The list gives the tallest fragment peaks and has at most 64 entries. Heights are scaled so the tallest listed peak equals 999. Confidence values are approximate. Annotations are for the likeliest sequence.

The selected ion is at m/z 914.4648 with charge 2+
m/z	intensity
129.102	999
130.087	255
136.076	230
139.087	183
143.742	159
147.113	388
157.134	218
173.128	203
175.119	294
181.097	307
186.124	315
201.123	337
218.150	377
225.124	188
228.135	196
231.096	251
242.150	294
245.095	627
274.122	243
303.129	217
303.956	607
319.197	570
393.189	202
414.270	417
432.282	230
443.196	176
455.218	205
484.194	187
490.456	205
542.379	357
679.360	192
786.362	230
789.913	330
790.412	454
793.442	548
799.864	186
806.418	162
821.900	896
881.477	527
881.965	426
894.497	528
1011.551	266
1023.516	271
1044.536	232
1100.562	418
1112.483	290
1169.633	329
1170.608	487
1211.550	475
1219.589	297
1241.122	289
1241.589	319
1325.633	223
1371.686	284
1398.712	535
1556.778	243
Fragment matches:
147.113 → y1 +K
218.150 → y2 +A
319.197 → y3 +T
432.282 → y4 +I
793.442 → y7 +PTY
894.497 → y8 +T
1170.608 → y10 +FE
1398.712 → y12 +LD
821.900 → y14 2+ +PM(+15.99)
186.124 → b2 +GK
129.102 → y1-H2O
130.087 → y1-NH3
201.123 → y2-NH3
414.270 → y4-H2O
679.360 → y6-NH3
136.076 → imm. Y
Best match: GKPM(+15.99)LDFETPTYITAK
Estimated probability: 99%
Formula: C83H130N18O26S
Calculated mass: 1826.9124 Da
Precursor error: +1.4 ppm
Share of listed intensity explained: 39%
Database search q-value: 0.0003

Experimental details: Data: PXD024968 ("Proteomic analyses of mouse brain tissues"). Species: Mus musculus. Digestion was done with trypsin. Mass spectrometer: Q Exactive HF. Fragmentation method: HCD.